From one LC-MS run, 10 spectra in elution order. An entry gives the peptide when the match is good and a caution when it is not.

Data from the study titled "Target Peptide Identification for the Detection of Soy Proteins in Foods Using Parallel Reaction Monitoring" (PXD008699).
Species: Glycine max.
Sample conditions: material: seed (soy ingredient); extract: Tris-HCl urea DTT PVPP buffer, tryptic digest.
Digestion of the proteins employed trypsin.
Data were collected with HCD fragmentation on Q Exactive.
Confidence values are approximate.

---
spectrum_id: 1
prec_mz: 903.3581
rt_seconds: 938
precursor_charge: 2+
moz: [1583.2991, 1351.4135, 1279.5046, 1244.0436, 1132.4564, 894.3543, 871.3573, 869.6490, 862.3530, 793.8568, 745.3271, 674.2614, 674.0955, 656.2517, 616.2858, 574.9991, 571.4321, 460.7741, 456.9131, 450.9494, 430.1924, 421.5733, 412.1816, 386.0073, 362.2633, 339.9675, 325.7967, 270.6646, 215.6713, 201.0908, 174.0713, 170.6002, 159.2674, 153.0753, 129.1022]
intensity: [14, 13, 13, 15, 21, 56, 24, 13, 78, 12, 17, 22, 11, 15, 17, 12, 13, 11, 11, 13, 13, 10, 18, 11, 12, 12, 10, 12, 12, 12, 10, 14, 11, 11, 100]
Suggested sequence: NNDSGWDDWGNEGSPR - possible
Annotation:
  894.3543 precursor-H2O++
  674.2614 b6
  1132.4564 y10
  656.2517 b6-H2O

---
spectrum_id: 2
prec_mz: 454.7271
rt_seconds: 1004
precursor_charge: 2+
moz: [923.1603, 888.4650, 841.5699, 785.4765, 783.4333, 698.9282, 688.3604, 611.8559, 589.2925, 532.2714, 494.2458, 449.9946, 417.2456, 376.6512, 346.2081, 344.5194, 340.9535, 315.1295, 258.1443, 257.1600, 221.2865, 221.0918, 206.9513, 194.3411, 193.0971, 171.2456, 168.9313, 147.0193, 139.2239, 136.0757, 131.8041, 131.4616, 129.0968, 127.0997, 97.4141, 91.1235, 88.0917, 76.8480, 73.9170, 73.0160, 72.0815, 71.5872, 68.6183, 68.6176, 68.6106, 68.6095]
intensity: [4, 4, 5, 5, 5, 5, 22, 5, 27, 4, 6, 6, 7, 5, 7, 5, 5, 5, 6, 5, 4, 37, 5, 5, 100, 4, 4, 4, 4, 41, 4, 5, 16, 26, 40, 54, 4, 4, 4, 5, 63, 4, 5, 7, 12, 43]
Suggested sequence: GYVGDAAQK - confident
Annotation:
  193.0971 a2
  72.0815 V immonium
  136.0757 Y immonium
  221.0918 b2
  589.2925 y6
  688.3604 y7
  346.2081 y3
  417.2456 y4
  258.1443 y2-NH3
  257.1600 y2-H2O
  315.1295 int GDAA
  532.2714 y5

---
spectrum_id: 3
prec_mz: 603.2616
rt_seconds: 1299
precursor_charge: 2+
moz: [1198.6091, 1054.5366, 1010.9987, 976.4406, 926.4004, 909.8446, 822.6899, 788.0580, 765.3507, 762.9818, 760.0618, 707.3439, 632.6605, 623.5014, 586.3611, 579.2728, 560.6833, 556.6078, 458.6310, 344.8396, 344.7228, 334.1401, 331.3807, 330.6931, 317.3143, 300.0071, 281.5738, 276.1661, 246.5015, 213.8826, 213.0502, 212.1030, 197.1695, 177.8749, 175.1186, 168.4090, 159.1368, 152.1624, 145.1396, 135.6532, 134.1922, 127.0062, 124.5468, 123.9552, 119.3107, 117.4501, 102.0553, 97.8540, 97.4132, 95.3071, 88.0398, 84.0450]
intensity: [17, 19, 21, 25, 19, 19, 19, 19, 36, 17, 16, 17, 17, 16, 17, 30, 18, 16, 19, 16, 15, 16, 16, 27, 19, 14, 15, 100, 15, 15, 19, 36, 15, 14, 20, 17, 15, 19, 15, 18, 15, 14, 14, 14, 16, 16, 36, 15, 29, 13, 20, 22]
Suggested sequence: DNPNWTSDTR - confident
Annotation:
  276.1661 y2
  765.3507 y6
  579.2728 y5
  976.4406 y8
  88.0398 a1
  175.1186 y1
  213.0502 b2-NH3

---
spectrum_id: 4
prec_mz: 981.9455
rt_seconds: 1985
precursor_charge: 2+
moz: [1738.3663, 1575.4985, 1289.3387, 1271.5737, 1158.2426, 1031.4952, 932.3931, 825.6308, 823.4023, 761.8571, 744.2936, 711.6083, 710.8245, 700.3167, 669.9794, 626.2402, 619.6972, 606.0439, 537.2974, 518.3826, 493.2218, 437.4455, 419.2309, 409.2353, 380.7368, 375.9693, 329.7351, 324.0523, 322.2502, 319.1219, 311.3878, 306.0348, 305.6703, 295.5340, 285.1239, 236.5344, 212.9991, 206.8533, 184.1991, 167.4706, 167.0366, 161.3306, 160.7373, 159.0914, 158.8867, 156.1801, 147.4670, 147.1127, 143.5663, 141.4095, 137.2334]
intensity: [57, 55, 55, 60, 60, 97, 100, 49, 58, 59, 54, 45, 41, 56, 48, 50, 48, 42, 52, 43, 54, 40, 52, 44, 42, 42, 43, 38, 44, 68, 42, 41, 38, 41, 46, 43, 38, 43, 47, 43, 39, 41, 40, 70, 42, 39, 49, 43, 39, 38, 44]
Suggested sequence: SDDTLREDPELQAC(+57.02)WK - probable
Annotation:
  932.3931 b8
  1031.4952 y8
  159.0914 W immonium
  1271.5737 b11
  823.4023 y13++
  700.3167 b12++
  493.2218 y3
  147.1127 y1

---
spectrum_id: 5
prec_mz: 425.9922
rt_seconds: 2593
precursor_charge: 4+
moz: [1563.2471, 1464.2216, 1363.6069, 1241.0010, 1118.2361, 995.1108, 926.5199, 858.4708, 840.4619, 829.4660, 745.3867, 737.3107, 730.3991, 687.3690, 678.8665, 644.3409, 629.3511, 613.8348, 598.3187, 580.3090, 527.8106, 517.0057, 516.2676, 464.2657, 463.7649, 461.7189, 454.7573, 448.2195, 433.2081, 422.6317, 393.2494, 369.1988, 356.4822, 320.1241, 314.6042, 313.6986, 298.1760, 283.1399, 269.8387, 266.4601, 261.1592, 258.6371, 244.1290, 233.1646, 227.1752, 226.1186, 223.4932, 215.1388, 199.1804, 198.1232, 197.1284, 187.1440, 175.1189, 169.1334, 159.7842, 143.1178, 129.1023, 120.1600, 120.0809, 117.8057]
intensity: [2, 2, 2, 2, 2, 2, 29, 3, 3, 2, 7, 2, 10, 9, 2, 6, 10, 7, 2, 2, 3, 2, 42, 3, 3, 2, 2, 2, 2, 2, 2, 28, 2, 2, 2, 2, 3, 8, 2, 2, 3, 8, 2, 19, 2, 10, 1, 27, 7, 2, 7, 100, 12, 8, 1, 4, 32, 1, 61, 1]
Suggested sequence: TLLFGDKPVTIFGHR - confident
Annotation:
  187.1440 a2
  120.0809 F immonium
  516.2676 y4
  926.5199 y8
  369.1988 y3
  215.1388 b2
  233.1646 int LF-CO
  175.1189 y1
  629.3511 y5
  730.3991 y6
  687.3690 y12++
  258.6371 y4++
  197.1284 b2-H2O
  613.8348 y11++
  199.1804 int LL-CO
  298.1760 int PVT
  261.1592 int LF
  464.2657 y8++ isotope
  463.7649 y8++
  527.8106 y9++
  829.4660 y7
  244.1290 int DK
  448.2195 int FGDK
  454.7573 y8-H2O++
  227.1752 int LL
  320.1241 int FGD
  433.2081 int LFGD

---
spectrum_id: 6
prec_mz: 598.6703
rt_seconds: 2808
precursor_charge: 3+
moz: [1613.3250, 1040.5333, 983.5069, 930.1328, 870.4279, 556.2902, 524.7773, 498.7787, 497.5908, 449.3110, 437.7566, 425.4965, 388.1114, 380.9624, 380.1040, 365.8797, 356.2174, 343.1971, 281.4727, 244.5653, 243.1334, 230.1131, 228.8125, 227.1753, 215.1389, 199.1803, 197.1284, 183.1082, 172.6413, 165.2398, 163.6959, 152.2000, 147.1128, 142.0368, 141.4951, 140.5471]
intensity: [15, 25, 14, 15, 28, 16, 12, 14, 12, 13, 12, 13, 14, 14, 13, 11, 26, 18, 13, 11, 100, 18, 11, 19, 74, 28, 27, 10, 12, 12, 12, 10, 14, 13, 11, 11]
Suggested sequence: LELLLTAGIGSDHVDLK - probable
Annotation:
  243.1334 b2
  215.1389 a2
  199.1803 int LL-CO
  870.4279 y8
  356.2174 b3
  1040.5333 y10
  227.1753 int LL
  343.1971 int LTAG
  230.1131 int TAG
  556.2902 y11++
  147.1128 y1
  983.5069 y9

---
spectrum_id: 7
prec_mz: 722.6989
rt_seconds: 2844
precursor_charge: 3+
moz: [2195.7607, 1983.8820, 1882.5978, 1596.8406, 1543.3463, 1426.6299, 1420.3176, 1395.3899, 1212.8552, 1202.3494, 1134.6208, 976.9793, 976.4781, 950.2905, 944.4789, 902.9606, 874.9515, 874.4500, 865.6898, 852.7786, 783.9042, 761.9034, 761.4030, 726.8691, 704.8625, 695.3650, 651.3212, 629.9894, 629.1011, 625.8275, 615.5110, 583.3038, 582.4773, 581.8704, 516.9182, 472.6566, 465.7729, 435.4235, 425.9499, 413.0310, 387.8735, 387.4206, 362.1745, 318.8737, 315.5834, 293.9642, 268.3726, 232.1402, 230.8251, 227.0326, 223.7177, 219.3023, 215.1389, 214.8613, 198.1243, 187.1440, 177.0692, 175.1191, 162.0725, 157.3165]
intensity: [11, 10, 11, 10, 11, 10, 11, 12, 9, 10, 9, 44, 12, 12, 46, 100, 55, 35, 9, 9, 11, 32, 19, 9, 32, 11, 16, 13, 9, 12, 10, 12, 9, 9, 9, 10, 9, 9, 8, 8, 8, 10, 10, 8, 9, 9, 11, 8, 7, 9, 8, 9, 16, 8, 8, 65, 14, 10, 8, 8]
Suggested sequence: TLM(+15.99)GPELSAAFGVSEDTLRR - probable
Annotation:
  902.9606 y17++
  187.1440 a2
  874.9515 y16++ isotope
  944.4789 y18-CH4SO++
  874.4500 y16++
  704.8625 y13++
  761.9034 y14++ isotope
  761.4030 y14++
  651.3212 y18+++
  215.1389 b2
  625.8275 y11++
  976.4781 y18++
  362.1745 b3
  175.1191 y1

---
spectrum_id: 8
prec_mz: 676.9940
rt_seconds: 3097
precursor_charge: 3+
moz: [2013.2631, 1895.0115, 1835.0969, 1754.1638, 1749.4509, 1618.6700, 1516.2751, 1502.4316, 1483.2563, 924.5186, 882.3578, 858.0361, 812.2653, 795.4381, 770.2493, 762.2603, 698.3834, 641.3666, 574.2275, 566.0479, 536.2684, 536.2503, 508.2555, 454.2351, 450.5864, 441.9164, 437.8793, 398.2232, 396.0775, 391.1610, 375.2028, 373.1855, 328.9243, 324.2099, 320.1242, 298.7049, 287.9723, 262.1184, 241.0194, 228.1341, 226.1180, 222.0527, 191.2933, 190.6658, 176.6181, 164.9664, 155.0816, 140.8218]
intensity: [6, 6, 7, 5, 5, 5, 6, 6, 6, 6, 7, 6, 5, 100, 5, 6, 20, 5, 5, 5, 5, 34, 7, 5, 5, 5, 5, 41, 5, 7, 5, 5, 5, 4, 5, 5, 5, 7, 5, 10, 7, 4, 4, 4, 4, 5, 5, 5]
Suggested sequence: INFEWDDGSGIPGAFYIK - probable
Annotation:
  795.4381 y7
  398.2232 y7++
  536.2503 int PGAFY
  698.3834 y6
  228.1341 b2
  262.1184 int NF
  391.1610 int NFE
  226.1180 int PGA
  373.1855 int PGAF
  641.3666 y5
  375.2028 b3
  155.0816 int PG

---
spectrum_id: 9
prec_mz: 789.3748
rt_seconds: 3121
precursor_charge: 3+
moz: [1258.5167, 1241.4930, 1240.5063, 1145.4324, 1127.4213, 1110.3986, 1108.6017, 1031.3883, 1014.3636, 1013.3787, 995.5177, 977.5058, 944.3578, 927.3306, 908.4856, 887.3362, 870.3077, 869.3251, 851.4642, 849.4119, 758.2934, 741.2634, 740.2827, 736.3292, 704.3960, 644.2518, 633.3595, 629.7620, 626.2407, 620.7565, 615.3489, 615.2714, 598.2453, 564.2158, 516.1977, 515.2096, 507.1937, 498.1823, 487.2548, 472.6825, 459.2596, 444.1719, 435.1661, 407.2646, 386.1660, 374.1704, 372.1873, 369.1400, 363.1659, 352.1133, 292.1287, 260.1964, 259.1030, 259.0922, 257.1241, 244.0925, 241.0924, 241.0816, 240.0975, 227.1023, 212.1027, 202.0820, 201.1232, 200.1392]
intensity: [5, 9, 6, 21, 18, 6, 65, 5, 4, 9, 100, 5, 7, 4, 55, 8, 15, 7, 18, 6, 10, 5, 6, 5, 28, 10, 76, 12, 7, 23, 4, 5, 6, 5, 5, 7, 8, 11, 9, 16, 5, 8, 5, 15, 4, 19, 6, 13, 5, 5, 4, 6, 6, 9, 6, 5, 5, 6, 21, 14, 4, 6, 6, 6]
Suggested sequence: QQEEENEGSNILSGFAPEFLK - confident
Annotation:
  995.5177 y9
  633.3595 y5
  1108.6017 y10
  908.4856 y8
  704.3960 y6
  240.0975 b2-NH3
  1145.4324 b10
  374.1704 int PEF
  851.4642 y7
  1127.4213 b10-H2O
  870.3077 b7-NH3
  407.2646 y3
  227.1023 int PE
  369.1400 b3-NH3
  498.1823 b4-NH3
  758.2934 b6
  644.2518 b5
  487.2548 int PEFL
  1013.3787 b9-H2O
  1241.4930 b11-NH3
  259.0922 int EE
  887.3362 b7
  944.3578 b8
  869.3251 b7-H2O
  515.2096 b4
  626.2407 b5-H2O
  202.0820 int SN
  1240.5063 b11-H2O
  259.1030 int GSN
  201.1232 int LS
  260.1964 y2
  241.0816 int EE-H2O
  257.1241 b2
  740.2827 b6-H2O
  372.1873 int GSNI
  244.0925 int EN
  741.2634 b6-NH3
  977.5058 y9-H2O
  1258.5167 b11
  241.0924 int GSN-H2O
  363.1659 int SGFA
  1031.3883 b9
  292.1287 int SGF
  386.1660 b3
  615.3489 y5-H2O
  927.3306 b8-NH3
  1014.3636 b9-NH3

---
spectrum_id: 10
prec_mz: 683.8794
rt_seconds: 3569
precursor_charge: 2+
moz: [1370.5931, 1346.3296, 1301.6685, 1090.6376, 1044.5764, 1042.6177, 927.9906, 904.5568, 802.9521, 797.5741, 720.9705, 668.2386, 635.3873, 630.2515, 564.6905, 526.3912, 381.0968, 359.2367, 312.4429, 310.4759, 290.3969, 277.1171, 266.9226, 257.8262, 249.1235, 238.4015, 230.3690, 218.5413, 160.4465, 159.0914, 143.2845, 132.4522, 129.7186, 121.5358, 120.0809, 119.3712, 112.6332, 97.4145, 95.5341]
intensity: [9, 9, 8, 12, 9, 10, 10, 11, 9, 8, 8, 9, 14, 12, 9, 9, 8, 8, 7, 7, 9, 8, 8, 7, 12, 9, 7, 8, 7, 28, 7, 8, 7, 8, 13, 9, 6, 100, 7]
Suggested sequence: FEWGVLYILAR - probable
Annotation:
  159.0914 W immonium
  635.3873 y5
  120.0809 F immonium
  249.1235 a2
  1090.6376 y9
  904.5568 y8
  277.1171 b2
  359.2367 y3